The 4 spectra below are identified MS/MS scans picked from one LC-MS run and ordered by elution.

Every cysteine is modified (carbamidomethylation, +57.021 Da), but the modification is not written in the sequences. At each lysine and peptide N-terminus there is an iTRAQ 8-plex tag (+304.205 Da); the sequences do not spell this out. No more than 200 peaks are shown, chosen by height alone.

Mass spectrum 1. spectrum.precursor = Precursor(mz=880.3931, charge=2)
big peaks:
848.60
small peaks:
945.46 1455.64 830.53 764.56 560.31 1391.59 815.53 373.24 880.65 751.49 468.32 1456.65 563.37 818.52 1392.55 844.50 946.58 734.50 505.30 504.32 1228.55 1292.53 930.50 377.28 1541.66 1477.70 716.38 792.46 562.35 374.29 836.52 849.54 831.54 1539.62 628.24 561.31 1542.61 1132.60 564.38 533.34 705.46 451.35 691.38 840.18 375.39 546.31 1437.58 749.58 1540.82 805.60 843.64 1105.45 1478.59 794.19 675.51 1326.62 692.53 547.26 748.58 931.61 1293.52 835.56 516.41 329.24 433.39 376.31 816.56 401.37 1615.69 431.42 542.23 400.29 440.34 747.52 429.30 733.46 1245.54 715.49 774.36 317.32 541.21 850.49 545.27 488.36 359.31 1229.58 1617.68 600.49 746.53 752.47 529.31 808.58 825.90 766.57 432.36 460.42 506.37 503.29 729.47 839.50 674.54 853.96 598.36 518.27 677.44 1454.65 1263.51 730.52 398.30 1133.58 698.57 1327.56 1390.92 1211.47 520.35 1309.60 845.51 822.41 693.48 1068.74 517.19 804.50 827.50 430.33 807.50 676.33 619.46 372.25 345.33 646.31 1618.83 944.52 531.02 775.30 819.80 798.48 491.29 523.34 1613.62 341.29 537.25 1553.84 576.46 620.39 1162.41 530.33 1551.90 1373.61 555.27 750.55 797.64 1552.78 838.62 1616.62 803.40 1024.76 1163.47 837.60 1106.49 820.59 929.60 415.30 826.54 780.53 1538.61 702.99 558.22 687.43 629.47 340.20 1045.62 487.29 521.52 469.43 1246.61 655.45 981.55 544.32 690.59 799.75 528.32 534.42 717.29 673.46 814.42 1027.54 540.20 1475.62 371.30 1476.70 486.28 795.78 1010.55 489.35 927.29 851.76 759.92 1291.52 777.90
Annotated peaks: 451.35 [y1 +K]; 815.53 [y4 +CGM[+15.9949]]; 930.50 [y5 +D]; 1132.60 [y7 +SD]; 468.32 [b1 +Y]; 628.24 [b2 +C]; 830.53 [b4 +SD]; 945.46 [b5 +D]; 469.43 [b1 iso1]; 816.56 [y4 iso1]; 831.54 [b4 iso1]; 931.61 [y5 iso1]; 946.58 [b5 iso1]; 1133.58 [y7 iso1]
What it could be:
- YCSDDCGM[+15.9949]K	90%

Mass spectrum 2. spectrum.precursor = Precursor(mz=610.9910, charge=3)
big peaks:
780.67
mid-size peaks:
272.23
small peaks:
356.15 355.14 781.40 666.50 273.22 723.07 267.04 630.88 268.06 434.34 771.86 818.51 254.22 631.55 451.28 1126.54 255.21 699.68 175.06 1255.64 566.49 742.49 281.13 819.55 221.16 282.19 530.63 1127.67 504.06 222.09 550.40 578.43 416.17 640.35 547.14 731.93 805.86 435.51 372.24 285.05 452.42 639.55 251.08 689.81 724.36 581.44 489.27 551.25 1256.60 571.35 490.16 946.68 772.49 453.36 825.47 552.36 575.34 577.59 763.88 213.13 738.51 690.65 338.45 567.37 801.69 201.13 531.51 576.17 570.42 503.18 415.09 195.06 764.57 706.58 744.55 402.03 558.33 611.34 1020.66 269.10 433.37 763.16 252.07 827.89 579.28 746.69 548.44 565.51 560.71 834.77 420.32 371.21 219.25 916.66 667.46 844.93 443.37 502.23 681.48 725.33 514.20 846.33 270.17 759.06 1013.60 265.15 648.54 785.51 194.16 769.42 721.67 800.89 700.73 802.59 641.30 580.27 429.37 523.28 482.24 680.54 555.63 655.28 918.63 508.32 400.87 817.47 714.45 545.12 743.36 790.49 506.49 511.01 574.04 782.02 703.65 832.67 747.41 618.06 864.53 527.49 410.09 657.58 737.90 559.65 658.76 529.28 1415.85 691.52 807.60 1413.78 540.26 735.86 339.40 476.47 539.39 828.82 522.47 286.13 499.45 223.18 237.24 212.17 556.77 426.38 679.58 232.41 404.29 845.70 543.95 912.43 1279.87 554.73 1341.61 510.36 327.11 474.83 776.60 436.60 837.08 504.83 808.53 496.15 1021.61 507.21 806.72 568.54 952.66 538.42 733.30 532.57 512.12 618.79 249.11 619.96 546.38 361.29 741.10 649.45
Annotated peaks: 272.23 [y2 +PR]; 780.67 [b11²⁺]
What it could be:
- ELRDQNAEALDPR	90%

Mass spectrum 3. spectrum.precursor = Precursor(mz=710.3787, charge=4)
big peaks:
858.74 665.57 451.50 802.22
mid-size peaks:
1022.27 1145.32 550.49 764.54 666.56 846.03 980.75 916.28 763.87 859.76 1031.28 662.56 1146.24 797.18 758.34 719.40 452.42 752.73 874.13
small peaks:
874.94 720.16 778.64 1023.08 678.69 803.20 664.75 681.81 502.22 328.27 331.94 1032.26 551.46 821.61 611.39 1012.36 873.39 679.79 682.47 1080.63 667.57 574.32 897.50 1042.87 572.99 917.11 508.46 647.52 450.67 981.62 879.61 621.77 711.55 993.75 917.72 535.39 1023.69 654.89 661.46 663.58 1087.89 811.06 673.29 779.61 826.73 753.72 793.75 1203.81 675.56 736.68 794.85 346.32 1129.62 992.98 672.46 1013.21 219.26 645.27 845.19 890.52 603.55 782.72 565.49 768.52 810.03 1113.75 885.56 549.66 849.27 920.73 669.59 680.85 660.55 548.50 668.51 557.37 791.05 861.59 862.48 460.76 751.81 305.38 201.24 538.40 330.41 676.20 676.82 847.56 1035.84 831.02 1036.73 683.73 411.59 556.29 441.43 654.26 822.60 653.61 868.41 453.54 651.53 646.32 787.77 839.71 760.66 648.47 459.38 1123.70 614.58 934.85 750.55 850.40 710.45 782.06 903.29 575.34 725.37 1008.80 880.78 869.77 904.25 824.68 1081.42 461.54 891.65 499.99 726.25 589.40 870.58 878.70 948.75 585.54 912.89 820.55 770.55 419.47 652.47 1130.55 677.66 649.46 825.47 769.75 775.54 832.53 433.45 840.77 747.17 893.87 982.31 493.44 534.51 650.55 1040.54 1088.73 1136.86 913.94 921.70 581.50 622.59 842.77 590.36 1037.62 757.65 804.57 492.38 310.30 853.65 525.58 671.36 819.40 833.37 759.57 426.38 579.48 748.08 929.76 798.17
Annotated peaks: 451.50 [y1 +K]; 550.49 [y2 +V]; 665.57 [y3 +D]; 778.64 [y4 +L]; 1008.80 [y6 +ET]; 1123.70 [y7 +D]; 419.47 [b1 +N]; 1113.75 [b4 +KM[+15.9949]D]; 752.73 [b7²⁺ +ENM[+15.9949]]; 802.22 [b8²⁺ +V]; 858.74 [b9²⁺ +I]; 916.28 [b10²⁺ +D]; 1031.28 [b12²⁺ +ET]; 1145.32 [b14²⁺ +LD]; 1022.27 [b12-H2O²⁺]; 980.75 [b11²⁺ or b3-H2O]; 452.42 [y1 iso1]; 551.46 [y2 iso1]; 666.56 [y3 iso1]; 779.61 [y4 iso1]
What it could be:
- NKM[+15.9949]DENM[+15.9949]VIDETLDVK	99%

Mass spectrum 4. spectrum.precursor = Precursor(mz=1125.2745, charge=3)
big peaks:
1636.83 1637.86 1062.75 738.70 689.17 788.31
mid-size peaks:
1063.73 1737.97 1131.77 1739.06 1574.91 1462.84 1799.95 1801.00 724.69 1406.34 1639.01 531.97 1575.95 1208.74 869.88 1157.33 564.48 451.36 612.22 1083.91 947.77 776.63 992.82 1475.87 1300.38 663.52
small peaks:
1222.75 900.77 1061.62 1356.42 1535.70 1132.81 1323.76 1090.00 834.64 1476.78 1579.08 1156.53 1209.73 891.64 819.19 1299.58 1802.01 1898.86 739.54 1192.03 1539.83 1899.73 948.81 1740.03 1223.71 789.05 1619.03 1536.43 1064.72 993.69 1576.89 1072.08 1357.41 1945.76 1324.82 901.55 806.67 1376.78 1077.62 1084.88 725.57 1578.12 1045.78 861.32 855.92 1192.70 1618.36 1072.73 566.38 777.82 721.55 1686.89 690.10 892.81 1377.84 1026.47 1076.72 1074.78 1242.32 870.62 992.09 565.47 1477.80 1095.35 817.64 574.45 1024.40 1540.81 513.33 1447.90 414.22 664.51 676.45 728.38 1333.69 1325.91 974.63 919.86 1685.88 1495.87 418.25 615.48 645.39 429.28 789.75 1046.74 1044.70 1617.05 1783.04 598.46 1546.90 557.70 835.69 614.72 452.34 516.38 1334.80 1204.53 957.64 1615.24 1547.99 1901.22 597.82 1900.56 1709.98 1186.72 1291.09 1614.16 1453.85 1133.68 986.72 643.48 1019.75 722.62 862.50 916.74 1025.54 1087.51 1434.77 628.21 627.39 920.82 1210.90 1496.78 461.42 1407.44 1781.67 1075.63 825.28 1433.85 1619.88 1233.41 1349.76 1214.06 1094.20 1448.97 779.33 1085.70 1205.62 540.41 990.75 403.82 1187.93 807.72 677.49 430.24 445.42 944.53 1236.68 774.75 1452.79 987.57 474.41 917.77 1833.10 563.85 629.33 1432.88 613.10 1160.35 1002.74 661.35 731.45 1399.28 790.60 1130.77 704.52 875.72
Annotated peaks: 451.36 [y1 +K]; 564.48 [y2 +L]; 663.52 [y3 +V]; 776.63 [y4 +I]; 891.64 [y5 +D]; 1208.74 [y8 +SET]; 1323.76 [y9 +D]; 1452.79 [y10 +E]; 1539.83 [y11 +S]; 1636.83 [y12 +P]; 819.19 [y12²⁺]; 1799.95 [y13 +Y]; 900.77 [y13²⁺]; 1156.53 [y18²⁺]; 461.42 [b1 +R]; 574.45 [b2 +I]; 721.55 [b3 +F]; 834.64 [b4 +L]; 947.77 [b5 +I]; 1062.75 [b6 +D]; 531.97 [b6²⁺]; 1222.75 [b7 +C]; 612.22 [b7²⁺]; 1376.78 [b9 +PG]; 689.17 [b9²⁺]; 1475.87 [b10 +V]; 738.70 [b10²⁺]; 1574.91 [b11 +V]; 788.31 [b11²⁺]; 1737.97 [b12 +Y]; 869.88 [b12²⁺]; 1083.91 [b16²⁺]; 1192.03 [b18²⁺ +SE]; 1299.58 [b20²⁺ +TD]; 1356.42 [b21²⁺ +I]; 974.63 [y6-H2O]; 1434.77 [y10-H2O]; 1044.70 [b6-H2O]; 452.34 [y1 iso1]; 565.47 [y2 iso1]; 664.51 [y3 iso1]; 722.62 [b3 iso1]; 777.82 [y4 iso1]; 835.69 [b4 iso1]; 892.81 [y5 iso1]; 948.81 [b5 iso1]; 1063.73 [b6 iso1]; 1209.73 [y8 iso1]; 1223.71 [b7 iso1]; 1324.82 [y9 iso1]; 1377.84 [b9 iso1]; 1476.78 [b10 iso1]; 1540.81 [y11 iso1]; 1575.95 [b11 iso1]; 1637.86 [y12 iso1]; 1739.06 [b12 iso1]; 1801.00 [y13 iso1]
What it could be:
- RIFLIDCPGVVYPSEDSETDIVLK	99%

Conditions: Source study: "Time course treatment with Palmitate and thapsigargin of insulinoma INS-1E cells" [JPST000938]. Sample: Rattus rattus. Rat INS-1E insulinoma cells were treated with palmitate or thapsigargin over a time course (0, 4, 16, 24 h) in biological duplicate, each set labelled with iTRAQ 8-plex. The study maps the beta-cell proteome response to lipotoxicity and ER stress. Recorded for this sample: material: INS-1E insulinoma cells; strain: INS-1E. Digestion of the proteins employed trypsin. Mass spectrometer: LTQ Orbitrap Velos. Fragmentation method: CID. Fragment masses are of low resolution, good to about 0.5 m/z.